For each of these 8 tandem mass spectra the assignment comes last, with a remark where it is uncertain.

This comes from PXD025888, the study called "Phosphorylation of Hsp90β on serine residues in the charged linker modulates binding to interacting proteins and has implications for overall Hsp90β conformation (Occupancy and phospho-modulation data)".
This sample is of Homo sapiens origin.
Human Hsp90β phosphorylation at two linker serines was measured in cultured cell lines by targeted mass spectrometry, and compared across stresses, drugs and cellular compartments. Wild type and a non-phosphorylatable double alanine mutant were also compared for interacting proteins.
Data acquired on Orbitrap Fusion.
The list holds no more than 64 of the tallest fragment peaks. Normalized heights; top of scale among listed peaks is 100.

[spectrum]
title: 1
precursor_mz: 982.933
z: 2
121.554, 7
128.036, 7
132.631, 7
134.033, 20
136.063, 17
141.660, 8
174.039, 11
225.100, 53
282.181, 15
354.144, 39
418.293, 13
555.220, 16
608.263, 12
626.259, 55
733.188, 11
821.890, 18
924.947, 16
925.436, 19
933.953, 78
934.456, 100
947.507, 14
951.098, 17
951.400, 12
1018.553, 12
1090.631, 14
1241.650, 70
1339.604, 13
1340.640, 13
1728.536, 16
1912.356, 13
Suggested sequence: unidentified
Neutral mass: 1963.851 Da

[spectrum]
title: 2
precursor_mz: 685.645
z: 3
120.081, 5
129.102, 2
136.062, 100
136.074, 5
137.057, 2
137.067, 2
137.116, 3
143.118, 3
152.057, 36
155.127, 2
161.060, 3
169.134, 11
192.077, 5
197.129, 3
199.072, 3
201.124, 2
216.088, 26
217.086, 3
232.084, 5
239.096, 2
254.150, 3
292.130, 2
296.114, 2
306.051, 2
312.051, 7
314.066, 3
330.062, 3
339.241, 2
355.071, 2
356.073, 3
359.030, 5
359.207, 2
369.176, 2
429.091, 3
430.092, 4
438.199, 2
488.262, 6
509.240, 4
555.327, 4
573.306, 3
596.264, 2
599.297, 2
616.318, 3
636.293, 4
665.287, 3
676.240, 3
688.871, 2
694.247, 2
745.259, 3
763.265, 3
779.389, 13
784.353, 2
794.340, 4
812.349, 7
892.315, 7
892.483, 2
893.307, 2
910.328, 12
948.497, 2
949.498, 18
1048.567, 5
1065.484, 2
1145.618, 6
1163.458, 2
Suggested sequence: R(+10)SDS(ph)ASSEPVGIYQGFEK(+8)
Confidence: 90%
Protein match: Protein kinase C delta type (PRKCD, Q05655); Neutral mass: 2053.913 Da
Peak identities: {"imm. F": 120.081, "imm. Y": 136.074, "y1-H2O": 137.116, "y1": 155.127, "b2": 254.150, "b3": 369.176, "b4-H3PO4": 438.199, "y4": 488.262, "b5-H3PO4": 509.240, "y10^2": 573.306, "b6-H3PO4": 596.264, "y5-NH3": 599.297, "y5": 616.318, "b6-H2O": 676.240, "b6": 694.247, "b7-H2O": 763.265, "y6": 779.389, "b14^2": 784.353, "b8-H3PO4": 812.349, "b8-H2O": 892.315, "y7": 892.483, "b8-NH3": 893.307, "b8": 910.328, "y8": 949.498, "y9": 1048.567, "b11-H3PO4": 1065.484, "y10": 1145.618, "b11": 1163.458}

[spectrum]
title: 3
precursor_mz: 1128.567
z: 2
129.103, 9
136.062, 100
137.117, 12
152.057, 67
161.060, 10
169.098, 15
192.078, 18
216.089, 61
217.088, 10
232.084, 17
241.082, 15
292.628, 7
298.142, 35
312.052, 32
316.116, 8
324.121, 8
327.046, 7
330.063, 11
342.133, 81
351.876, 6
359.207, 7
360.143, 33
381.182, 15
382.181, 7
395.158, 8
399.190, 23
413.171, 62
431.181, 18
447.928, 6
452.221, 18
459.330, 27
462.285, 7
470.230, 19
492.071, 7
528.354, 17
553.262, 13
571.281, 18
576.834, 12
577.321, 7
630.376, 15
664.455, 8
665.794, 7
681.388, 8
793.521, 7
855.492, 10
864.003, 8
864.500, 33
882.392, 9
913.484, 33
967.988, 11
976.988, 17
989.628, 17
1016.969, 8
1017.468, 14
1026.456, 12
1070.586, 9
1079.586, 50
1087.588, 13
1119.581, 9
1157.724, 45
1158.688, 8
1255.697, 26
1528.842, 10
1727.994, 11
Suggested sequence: no peptide assigned
Neutral mass: 2255.119 Da

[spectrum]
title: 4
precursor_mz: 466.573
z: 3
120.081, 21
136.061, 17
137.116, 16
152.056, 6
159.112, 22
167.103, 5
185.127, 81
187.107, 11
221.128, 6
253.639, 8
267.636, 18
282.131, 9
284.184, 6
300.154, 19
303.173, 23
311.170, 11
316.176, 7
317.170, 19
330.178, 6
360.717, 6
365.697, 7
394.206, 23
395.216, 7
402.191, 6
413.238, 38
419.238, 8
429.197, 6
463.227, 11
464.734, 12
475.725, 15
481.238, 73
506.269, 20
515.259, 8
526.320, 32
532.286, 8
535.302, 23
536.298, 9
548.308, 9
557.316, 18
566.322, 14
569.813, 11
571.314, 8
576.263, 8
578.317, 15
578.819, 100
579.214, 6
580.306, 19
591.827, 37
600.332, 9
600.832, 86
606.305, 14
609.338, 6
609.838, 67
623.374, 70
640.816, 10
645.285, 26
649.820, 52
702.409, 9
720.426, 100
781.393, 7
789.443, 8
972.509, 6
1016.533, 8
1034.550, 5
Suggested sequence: VSGR(+10)TS(ph)PPLLDR(+10)
Confidence: 95%
Protein match: Serine/arginine repetitive matrix protein 2 (SRRM2, Q9UQ35); Neutral mass: 1396.697 Da
Peak identities: {"a2": 159.112, "y1": 185.127, "b2": 187.107, "y2": 300.154, "int(SGR(+10))": 311.170, "y6^2": 360.717, "y3": 413.238, "y4": 526.320, "int(PPLLD)": 536.298, "y10-H3PO4^2": 557.316, "b6-H3PO4": 580.306, "y11-H3PO4^2": 600.832, "y10^2": 606.305, "y5": 623.374, "y11-H2O^2": 640.816, "y11^2": 649.820, "y6-H2O": 702.409, "y6": 720.426, "y7-H3PO4": 789.443}

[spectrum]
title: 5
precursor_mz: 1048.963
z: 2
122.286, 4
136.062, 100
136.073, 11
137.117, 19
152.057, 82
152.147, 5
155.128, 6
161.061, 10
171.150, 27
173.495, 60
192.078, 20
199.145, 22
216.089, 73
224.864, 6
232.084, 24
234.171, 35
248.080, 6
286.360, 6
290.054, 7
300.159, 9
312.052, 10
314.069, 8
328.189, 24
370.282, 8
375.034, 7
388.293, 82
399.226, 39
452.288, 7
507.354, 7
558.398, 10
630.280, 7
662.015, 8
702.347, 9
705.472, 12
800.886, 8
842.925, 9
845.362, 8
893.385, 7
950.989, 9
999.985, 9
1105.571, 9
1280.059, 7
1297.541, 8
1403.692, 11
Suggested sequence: not identified
Neutral mass: 2095.911 Da

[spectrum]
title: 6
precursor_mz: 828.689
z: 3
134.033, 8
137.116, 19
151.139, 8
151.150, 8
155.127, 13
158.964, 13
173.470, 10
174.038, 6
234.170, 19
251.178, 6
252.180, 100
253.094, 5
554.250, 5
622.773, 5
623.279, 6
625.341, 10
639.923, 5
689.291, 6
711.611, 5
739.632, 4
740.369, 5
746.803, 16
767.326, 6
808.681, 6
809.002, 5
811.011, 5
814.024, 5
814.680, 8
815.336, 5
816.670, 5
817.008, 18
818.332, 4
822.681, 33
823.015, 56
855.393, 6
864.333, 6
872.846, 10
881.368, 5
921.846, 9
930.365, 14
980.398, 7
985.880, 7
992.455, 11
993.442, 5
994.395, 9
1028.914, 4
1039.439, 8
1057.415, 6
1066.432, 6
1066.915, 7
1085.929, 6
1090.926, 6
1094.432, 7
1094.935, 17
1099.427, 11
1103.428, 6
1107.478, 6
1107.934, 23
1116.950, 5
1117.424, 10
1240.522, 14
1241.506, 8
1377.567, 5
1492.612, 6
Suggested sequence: NNENR(+10)ENASSNHDHDDGASGTPK(+8)
Confidence: 99%
Protein match: Inhibitor of growth protein 1 (ING1, Q9UK53); Neutral mass: 2483.045 Da
Peak identities: {"y1-H2O": 137.116, "y1": 155.127, "y2-H2O": 234.170, "y2": 252.180, "int(HD)": 253.094, "y11^2": 554.250, "y12^2": 622.773, "y12^2 M+1": 623.279, "y7": 625.341, "b12^2": 689.291, "y8": 740.369, "b13^2": 746.803, "b6": 767.326, "b14^2": 815.336, "parent-H2O^3": 822.681, "parent-NH3^3": 823.015, "y9": 855.393, "b15^2": 872.846, "b7": 881.368, "b16-NH3^2": 921.846, "b16^2": 930.365, "b18-NH3^2": 985.880, "y10": 992.455, "y10 M+1": 993.442, "b18^2": 994.395, "b19-H2O^2": 1028.914, "b9": 1039.439, "b20-H2O^2": 1057.415, "b20^2": 1066.432, "y11": 1107.478, "b21-H2O^2": 1107.934, "b21^2": 1116.950, "b11": 1240.522, "b11 M+1": 1241.506, "b12": 1377.567, "b13": 1492.612}

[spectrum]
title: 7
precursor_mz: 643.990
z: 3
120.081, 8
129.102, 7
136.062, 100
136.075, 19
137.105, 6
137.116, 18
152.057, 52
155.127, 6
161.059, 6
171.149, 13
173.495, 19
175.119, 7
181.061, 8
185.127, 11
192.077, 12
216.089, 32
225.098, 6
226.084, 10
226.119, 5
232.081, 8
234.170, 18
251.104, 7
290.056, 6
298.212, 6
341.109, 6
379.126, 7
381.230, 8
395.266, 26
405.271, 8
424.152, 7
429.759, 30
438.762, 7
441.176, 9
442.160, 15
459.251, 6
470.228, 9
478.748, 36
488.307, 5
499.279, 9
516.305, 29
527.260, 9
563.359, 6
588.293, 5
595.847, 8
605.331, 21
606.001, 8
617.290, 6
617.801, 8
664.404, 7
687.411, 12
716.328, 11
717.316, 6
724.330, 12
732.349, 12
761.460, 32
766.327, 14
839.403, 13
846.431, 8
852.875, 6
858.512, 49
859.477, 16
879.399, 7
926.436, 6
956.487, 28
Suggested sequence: QNDTPK(+8)GPQPPTVS(ph)PIR(+10)
Confidence: 98%
Protein match: 28S rRNA (cytosine(4447)-C(5))-methyltransferase (NOP2, P46087); Neutral mass: 1928.948 Da
Peak identities: {"y1": 185.127, "b2-H2O": 225.098, "b2-NH3": 226.084, "y2": 298.212, "b3-NH3": 341.109, "y7-H3PO4^2": 381.230, "y3": 395.266, "y8-H3PO4^2": 429.759, "b4-H2O": 441.176, "b4-NH3": 442.160, "y8^2": 478.748, "int(PK(+8)GPQ)": 516.305, "b10-H2O^2": 527.260, "y5-H3PO4": 563.359, "y6-H3PO4": 664.404, "y13-H3PO4^2": 687.411, "b7-NH3": 732.349, "y7-H3PO4": 761.460, "y8-H3PO4": 858.512, "y8": 956.487}

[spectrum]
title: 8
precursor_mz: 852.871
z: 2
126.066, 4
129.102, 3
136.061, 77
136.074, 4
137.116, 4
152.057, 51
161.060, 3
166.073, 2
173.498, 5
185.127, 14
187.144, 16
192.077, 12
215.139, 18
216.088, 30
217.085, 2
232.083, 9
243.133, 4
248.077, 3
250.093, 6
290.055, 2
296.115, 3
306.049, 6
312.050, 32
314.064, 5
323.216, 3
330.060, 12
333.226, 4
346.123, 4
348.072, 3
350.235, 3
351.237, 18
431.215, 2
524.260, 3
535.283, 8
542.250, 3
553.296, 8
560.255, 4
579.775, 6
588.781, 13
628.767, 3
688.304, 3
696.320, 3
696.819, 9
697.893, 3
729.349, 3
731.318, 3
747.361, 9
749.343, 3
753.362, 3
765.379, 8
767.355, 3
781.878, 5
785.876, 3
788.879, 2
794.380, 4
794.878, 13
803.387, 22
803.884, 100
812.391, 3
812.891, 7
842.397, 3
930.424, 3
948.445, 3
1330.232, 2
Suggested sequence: TLTDEVNS(ph)PDSDR(+10)R(+10)
Confidence: 95%
Protein match: SWI/SNF complex subunit SMARCC2 (SMARCC2, Q8TAQ2); Neutral mass: 1703.727 Da
Peak identities: {"y1": 185.127, "a2": 187.144, "b2": 215.139, "y2-H2O": 333.226, "int(TDE)": 346.123, "y2": 351.237, "b4": 431.215, "y9-H3PO4^2": 524.260, "y4-H2O": 535.283, "b5-H2O": 542.250, "y4": 553.296, "b5": 560.255, "y10-H3PO4^2": 588.781, "y10-H2O^2": 628.767, "y12-H3PO4^2": 696.819, "y6-H2O": 747.361, "y13-H3PO4^2": 753.362, "y6": 765.379, "parent-H3PO4^2": 803.884, "b8-H3PO4": 842.397, "y8-H3PO4": 948.445}